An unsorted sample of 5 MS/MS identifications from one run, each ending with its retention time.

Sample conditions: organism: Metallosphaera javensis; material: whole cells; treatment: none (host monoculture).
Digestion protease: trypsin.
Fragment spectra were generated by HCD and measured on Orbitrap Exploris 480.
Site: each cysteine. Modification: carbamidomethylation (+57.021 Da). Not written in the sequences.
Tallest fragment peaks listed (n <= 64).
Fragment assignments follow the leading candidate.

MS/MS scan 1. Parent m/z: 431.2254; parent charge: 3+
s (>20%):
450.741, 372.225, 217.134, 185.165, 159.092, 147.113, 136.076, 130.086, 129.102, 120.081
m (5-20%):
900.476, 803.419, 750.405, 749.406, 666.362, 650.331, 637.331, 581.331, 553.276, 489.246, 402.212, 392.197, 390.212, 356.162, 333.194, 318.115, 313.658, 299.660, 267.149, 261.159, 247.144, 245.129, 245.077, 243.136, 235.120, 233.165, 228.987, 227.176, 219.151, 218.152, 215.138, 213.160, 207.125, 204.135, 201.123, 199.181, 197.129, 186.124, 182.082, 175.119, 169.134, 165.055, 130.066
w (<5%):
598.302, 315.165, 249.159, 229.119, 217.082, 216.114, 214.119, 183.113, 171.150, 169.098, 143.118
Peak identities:
147.113  y(1) +K
333.194  y(2) +W
390.212  y(3) +G
553.276  y(4) +Y
666.362  y(5) +L
803.419  y(6) +H
402.212  y(6) 2+
900.476  y(7) +P
450.741  y(7) 2+
245.129  b(2) +PF
392.197  b(3) +F
489.246  b(4) +P
313.658  b(5) 2+ +H
129.102  y(1)-H2O
130.086  y(1)-NH3
217.134  a(2)
207.125  int. PH-CO
235.120  int. PH
120.081  Imm-F
136.076  Imm-Y
159.092  Imm-W
Candidates, best first: {"PFFPHLYGWK": "99%"}
Recorded at 53.4 min

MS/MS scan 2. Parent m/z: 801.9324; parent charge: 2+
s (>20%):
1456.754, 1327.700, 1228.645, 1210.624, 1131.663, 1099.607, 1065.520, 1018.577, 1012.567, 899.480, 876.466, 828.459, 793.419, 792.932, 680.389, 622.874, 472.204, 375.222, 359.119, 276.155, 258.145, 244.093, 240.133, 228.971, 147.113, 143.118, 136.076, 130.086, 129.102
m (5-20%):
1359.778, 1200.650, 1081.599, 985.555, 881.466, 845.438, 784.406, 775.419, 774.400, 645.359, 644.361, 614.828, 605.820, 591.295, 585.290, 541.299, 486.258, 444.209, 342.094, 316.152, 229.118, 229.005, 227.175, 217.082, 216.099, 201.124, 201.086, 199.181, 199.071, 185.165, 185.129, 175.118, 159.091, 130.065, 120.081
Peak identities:
147.113  y(1) +K
276.155  y(2) +E
375.222  y(3) +V
591.295  y(5) +SE
775.419  y(7) +AL
876.466  y(8) +T
1018.577  y(9) +K[+14.0157]
1131.663  y(10) +L
622.874  y(11) 2+ +L
1359.778  y(12) +D
680.389  y(12) 2+
244.093  b(2) +NE
359.119  b(3) +D
472.204  b(4) +L
585.290  b(5) +L
899.480  b(8) +K[+14.0157]TA
1012.567  b(9) +L
1099.607  b(10) +S
1228.645  b(11) +E
614.828  b(11) 2+
1327.700  b(12) +V
1456.754  b(13) +E
129.102  y(1)-H2O
130.086  y(1)-NH3
258.145  y(2)-H2O
486.258  y(4)-H2O
342.094  b(3)-NH3
881.466  b(8)-H2O
1081.599  b(10)-H2O
541.299  b(10)-H2O 2+
1210.624  b(11)-H2O
605.820  b(11)-H2O 2+
216.099  a(2)
444.209  a(4)
1200.650  a(11)
792.932  precursor-H2O 2+
793.419  precursor-NH3 2+
185.129  int. AL
199.071  int. SE-H2O
199.181  int. LL-CO
201.124  int. LS
217.082  int. SE
227.175  int. LL
229.118  int. DL
316.152  int. SEV
Candidates, best first: {"NEDLLK[+14.0157]TALSEVEK": "90%"}
Recorded at 59.3 min

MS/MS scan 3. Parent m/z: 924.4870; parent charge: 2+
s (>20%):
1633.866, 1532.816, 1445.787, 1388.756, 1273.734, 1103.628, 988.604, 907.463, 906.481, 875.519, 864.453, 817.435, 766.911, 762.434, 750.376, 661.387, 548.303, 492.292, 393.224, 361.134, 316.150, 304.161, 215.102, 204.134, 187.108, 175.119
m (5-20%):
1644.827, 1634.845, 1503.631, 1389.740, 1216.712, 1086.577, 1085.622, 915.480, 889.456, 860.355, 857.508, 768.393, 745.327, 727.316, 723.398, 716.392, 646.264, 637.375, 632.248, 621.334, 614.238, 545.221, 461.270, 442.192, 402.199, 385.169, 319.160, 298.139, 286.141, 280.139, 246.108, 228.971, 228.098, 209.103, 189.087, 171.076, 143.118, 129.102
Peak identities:
204.134  y(2) +GK
319.160  y(3) +D
461.270  y(4) +K[+14.0157]
548.303  y(5) +S
661.387  y(6) +I
762.434  y(7) +T
875.519  y(8) +L
988.604  y(9) +I
1103.628  y(10) +D
1216.712  y(11) +I
1273.734  y(12) +G
637.375  y(12) 2+
1388.756  y(13) +D
1445.787  y(14) +G
723.398  y(14) 2+
1532.816  y(15) +S
766.911  y(15) 2+
1633.866  y(16) +T
817.435  y(16) 2+
215.102  b(2) +DV
316.150  b(3) +T
632.248  b(7)
745.327  b(8) +I
860.355  b(9) +D
1644.827  b(16)
129.102  y(1)-H2O
857.508  y(8)-H2O
1085.622  y(10)-H2O
298.139  b(3)-H2O
385.169  b(4)-H2O
442.192  b(5)-H2O
614.238  b(7)-H2O
187.108  a(2)
915.480  precursor-H2O 2+
171.076  int. TS-H2O
189.087  int. TS
228.098  int. TSG-H2O
246.108  int. TSG
286.141  int. DGI
361.134  int. TSGD
402.199  int. SK[+14.0157]DG
Candidates, best first: {"DVTSGDGIDILTISK[+14.0157]DGK": "85%"}
Recorded at 56.5 min

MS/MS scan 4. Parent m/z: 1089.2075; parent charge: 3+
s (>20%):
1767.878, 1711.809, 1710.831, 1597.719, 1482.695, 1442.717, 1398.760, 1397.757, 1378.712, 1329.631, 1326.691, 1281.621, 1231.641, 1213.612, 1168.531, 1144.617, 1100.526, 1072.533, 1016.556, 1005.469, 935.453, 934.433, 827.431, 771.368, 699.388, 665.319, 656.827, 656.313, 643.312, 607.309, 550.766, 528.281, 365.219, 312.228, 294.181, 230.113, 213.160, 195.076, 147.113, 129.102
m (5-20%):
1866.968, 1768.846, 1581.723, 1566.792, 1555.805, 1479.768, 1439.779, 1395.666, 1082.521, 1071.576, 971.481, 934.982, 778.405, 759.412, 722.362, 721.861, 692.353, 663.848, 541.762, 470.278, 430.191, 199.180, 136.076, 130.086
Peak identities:
147.113  y(1) +K
294.181  y(2) +F
365.219  y(3) +A
528.281  y(4) +Y
643.312  y(5) +D
771.368  y(6) +Q
934.433  y(7) +Y
1005.469  y(8) +A
1168.531  y(9) +Y
1281.621  y(10) +L
1395.666  y(11) +N
1482.695  y(12) +S
1597.719  y(13) +D
1710.831  y(14) +I
971.481  y(24) 3+
1329.631  b(11)
665.319  b(11) 2+
1442.717  b(12) +I
721.861  b(12) 2+
1555.805  b(13) +L
778.405  b(13) 2+
129.102  y(1)-H2O
130.086  y(1)-NH3
1082.521  b(9)-NH3
541.762  b(9)-NH3 2+
656.313  b(11)-H2O 2+
430.191  int. IDSN
136.076  Imm-Y
722.362  b(12) 2+ isotope
Candidates, best first: {"QPQFKEINNTEILIDSNLYAYQDYAFK": "99%"}
Recorded at 73.0 min

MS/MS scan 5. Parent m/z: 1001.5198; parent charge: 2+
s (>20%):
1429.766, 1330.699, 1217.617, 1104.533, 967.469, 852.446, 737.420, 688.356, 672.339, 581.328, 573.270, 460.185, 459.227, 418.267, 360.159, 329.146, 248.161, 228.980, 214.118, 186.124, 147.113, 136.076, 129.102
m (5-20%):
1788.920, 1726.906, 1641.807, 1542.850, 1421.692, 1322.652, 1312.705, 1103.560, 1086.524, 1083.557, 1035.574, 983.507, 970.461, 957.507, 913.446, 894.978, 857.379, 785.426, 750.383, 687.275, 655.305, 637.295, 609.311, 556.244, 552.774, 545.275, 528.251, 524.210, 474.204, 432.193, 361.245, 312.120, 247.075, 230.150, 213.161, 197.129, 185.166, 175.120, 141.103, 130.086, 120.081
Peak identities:
147.113  y(1) +K
248.161  y(2) +T
361.245  y(3) +L
418.267  y(4) +G
581.328  y(5) +Y
737.420  y(7) +GV
852.446  y(8) +N[+0.9840]
967.469  y(9) +D
1104.533  y(10) +H
552.774  y(10) 2+
1217.617  y(11) +L
609.311  y(11) 2+
1330.699  y(12) +I
1429.766  y(13) +V
1542.850  y(14) +L
1788.920  y(16) +DM
214.118  b(2) +NV
329.146  b(3) +D
460.185  b(4) +M
573.270  b(5) +L
672.339  b(6) +V
785.426  b(7) +I
1035.574  b(9) +LH
1322.652  b(12) +DN[+0.9840]G
1641.807  b(15) +VYG
129.102  y(1)-H2O
130.086  y(1)-NH3
230.150  y(2)-H2O
1086.524  y(10)-H2O
312.120  b(3)-NH3
556.244  b(5)-NH3
186.124  a(2)
432.193  a(4)
545.275  a(5)
185.166  int. LV-CO
213.161  int. LV
247.075  int. DM
360.159  int. DML
459.227  int. VDML
136.076  Imm-Y
Candidates, best first: {"NVDMLVILHDN[+0.9840]GVYGLTK": "99%"}
Recorded at 69.2 min